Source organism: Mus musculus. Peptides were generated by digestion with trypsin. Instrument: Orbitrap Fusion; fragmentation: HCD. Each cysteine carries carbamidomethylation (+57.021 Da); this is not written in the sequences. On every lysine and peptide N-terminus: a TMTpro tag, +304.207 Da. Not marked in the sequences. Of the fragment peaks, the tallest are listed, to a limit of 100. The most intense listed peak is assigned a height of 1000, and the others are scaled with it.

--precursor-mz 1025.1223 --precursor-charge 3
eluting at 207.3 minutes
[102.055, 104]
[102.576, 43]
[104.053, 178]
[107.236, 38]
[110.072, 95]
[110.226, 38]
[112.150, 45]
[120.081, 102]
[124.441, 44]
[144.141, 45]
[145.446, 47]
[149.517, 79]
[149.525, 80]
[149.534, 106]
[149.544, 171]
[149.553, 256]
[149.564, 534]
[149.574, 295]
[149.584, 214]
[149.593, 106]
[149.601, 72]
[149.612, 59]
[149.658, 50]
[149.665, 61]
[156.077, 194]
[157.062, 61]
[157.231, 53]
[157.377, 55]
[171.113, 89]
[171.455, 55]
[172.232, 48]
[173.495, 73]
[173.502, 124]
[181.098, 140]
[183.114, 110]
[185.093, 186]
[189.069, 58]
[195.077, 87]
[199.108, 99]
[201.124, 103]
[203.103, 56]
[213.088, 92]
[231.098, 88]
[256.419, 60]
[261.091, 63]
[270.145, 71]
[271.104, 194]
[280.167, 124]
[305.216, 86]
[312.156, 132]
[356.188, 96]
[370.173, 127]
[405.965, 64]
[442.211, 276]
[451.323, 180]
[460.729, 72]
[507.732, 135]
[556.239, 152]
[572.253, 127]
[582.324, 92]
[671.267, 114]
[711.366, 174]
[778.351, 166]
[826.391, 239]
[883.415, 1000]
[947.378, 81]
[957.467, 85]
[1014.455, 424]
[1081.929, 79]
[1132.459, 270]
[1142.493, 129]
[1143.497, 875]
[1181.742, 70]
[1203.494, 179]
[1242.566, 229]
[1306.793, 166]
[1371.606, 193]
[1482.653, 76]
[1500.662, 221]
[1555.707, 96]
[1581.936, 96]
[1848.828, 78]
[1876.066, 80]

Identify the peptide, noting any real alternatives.
NYEDGMEVETTPTVAGQFEDADVDH
Probability correct: 99%

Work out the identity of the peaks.
156.077 [y1] | 271.104 [y2] | 370.173 [y3] | 556.239 [y5] | 671.267 [y6] | 947.378 [y8] | 1132.459 [y10] | 1203.494 [y11] | 1500.662 [y14] | 582.324 [b2] | 711.366 [b3] | 826.391 [b4] | 883.415 [b5] | 1014.455 [b6] | 1143.497 [b7] | 1242.566 [b8] | 1371.606 [b9] | 1482.653 [y14-18] | 1555.707 [b11-18] | 171.113 [internal VA] | 181.098 [internal TP-18] | 183.114 [internal TV-18] | 185.093 [internal TT-18] | 189.069 [internal GM] | 199.108 [internal TP] | 201.124 [internal TV] | 203.103 [internal TT] | 213.088 [internal ET-18] | 231.098 [internal ET] | 261.091 [internal ME] | 102.055 [Imm-E] | 104.053 [Imm-M] | 110.072 [Imm-H] | 120.081 [Imm-F] | 305.216 [tag ion]

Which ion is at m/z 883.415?
Ion b5 is the peak at m/z 883.415: the first 5 residues (NYEDG), charge 1+.

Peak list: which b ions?
b2, b3, b4, b5, b6, b7, b8 and b9.

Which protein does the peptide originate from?
Methylosome subunit pICln (Clns1a, Q61189), residues 212 to 236.